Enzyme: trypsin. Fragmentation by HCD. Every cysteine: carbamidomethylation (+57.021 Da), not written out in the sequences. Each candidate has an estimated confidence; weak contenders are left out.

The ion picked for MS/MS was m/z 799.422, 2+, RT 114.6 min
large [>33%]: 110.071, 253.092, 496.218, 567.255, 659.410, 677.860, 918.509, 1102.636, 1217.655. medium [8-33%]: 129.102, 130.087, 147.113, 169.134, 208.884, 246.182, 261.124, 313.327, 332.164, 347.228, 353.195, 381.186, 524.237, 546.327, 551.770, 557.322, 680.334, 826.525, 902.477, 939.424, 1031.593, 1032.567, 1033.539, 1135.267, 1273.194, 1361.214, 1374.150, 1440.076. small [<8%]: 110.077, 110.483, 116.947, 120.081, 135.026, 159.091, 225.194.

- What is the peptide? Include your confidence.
  * (+43.01)-SLHDALCVLAQTVK, probability 99%

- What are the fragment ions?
  110.071 is imm. H | 253.092 is internal HD | 1217.655 is y11+ | 496.218 is b4+ | 677.860 is y12++ | 659.410 is y6+ | 567.255 is b5+ | 918.509 is y8+ | 1102.636 is y10+ | 147.113 is y1+ | 939.424 is b8+ | 381.186 is b3+ | 546.327 is y5+ | 353.195 is a3+ | 680.334 is b6+ | 246.182 is y2+ | 1031.593 is y9+ | 347.228 is y3+ | 130.087 is y1-NH3+ | 129.102 is y1-H2O+

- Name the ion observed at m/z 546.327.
  m/z 546.327 is identified as y5+, representing the last 5 residues (AQTVK), charge 1+.

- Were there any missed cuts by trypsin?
  None present.